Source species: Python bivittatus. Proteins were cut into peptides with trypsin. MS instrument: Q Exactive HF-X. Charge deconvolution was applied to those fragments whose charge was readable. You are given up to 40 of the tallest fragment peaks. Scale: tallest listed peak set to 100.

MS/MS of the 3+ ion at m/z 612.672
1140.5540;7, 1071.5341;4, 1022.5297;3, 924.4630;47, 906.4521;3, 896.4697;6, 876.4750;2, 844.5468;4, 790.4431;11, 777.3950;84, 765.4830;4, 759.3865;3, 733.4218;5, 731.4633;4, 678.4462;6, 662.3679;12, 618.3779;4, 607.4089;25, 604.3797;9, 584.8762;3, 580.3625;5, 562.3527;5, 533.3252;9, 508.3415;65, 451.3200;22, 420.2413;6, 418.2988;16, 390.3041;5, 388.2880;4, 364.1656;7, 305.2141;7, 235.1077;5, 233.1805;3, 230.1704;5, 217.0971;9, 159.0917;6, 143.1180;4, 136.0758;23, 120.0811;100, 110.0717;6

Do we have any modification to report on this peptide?
The answer is yes: a TMTpro tag on the N-terminus and a TMTpro tag on K11.

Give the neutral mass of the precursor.
1834.994 Da, found by subtracting 1.00728 from the m/z and multiplying the difference by 3.

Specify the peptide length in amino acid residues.
11 residues long.

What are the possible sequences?
1. (+304.21)-DLEDFFSAVGK(+304.21) [0.99]

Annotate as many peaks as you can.
- 451.3200: y1
- 508.3415: y2
- 607.4089: y3
- 678.4462: y4
- 765.4830: y5
- 420.2413: b1
- 533.3252: b2
- 662.3679: b3
- 777.3950: b4
- 924.4630: b5
- 1071.5341: b6
- 759.3865: b4-H2O
- 906.4521: b5-H2O
- 1140.5540: b7-H2O
- 896.4697: a5
- 217.0971: int FS-H2O
- 235.1077: int FS
- 120.0811: immonium F
- 305.2141: intact tag

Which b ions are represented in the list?
b1, b2, b3, b4, b5 and b6.

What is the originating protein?
Probable RNA-binding protein 23 isoform X1 (RBM23, A0A9F2R888), residues 204 to 214.